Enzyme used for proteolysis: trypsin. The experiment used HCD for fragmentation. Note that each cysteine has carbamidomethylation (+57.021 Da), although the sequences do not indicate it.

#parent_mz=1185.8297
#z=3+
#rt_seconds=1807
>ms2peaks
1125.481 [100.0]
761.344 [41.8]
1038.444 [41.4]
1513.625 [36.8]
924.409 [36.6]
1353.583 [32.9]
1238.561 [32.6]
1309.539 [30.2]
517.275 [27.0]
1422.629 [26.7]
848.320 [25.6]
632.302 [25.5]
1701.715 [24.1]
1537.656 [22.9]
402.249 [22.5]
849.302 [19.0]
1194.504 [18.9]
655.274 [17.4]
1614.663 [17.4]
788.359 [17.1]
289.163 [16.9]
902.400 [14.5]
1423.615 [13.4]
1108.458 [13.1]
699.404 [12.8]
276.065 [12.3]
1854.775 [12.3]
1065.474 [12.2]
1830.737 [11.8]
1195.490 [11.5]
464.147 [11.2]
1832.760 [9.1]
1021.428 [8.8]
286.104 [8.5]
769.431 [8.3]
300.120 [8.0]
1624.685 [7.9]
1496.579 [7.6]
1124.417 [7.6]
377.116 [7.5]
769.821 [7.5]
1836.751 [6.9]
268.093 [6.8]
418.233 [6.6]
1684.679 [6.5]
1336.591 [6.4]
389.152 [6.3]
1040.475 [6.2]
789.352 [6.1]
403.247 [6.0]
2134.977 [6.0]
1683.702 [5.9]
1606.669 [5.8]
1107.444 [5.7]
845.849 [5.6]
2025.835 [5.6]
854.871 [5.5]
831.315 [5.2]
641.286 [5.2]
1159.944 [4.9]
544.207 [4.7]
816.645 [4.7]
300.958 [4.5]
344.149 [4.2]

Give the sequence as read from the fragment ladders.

Taking the precursor at m/z 1185.8297 with its charge of 3+, we get a neutral mass of 3554.467 Da.

The y-ion series, read from the C-terminus, with a start of 19.018 (water plus a proton):
y2 289.163: +270.145 = possibly N + R
y3 402.249: +113.086 = L/I
y4 517.275: +115.026 = D
y5 632.302: +115.027 = D
y6 761.344: +129.042 = E
y7 924.409: +163.065 = Y
y8 1038.444: +114.035 = N
y9 1125.481: +87.037 = S
y10 1238.561: +113.080 = L/I
y11 1353.583: +115.022 = D
y12 1513.625: +160.042 = C(+57.02)
y13 1614.663: +101.038 = T
y15 1830.737: +216.074 = possibly D + T, or E + S
Step from the last y ion to MH+: 1724.74 = an unread stretch

b ladder (N-terminus first), start = proton (1.007):
b ion 788.359: +787.352 = an unread stretch
b ion 902.400: +114.041 = N
b ion 1065.474: +163.074 = Y
b ion 1194.504: +129.030 = E
b ion 1309.539: +115.035 = D
b ion 1422.629: +113.090 = L/I
b ion 1537.656: +115.027 = D
b ion 1624.685: +87.029 = S
b ion 1854.775: +230.090 = possibly E + T, or M + V

Joining the ladders at b 1624.685 and y 1830.737: 101.06 = T
Joining the ladders at b 1854.775 and y 1830.737: 129.03 = E
Joining the ladders at b 1854.775 and y 1614.663: 87.04 = S

Putting the steps together: <gap 787.352>NYEDLDSTESTCDLSNYEDDL<gap 270.145>. This is not a full sequence. L is written for L/I.

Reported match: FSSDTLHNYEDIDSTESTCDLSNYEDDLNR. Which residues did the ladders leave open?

- FSSDTLH: calculated 787.350, observed 787.352
- NR: calculated 270.144, observed 270.145
Whole peptide: calculated 3554.454 Da, measured 3554.467.

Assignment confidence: firm, 99%
Assigned peaks:
  276.065 int(CD)
  289.163 y2
  344.149 int(DID)
  377.116 int(TCD)
  389.152 int(CDL)
  402.249 y3
  464.147 int(STCD)
  517.275 y4
  632.302 y5
  655.274 b11^2+
  761.344 y6
  788.359 b7
  902.400 b8
  924.409 y7
  1021.428 y8-NH3
  1038.444 y8
  1065.474 b9
  1108.458 y9-NH3
  1125.481 y9
  1194.504 b10
  1238.561 y10
  1309.539 b11
  1336.591 y11-NH3
  1353.583 y11
  1422.629 b12
  1496.579 y12-NH3
  1513.625 y12
  1537.656 b13
  1606.669 b14-H2O
  1614.663 y13
  1624.685 b14
  1683.702 y14-H2O
  1684.679 y14-NH3
  1701.715 y14
  1830.737 y15
  1836.751 b16-H2O
  1854.775 b16
  2025.835 b18-NH3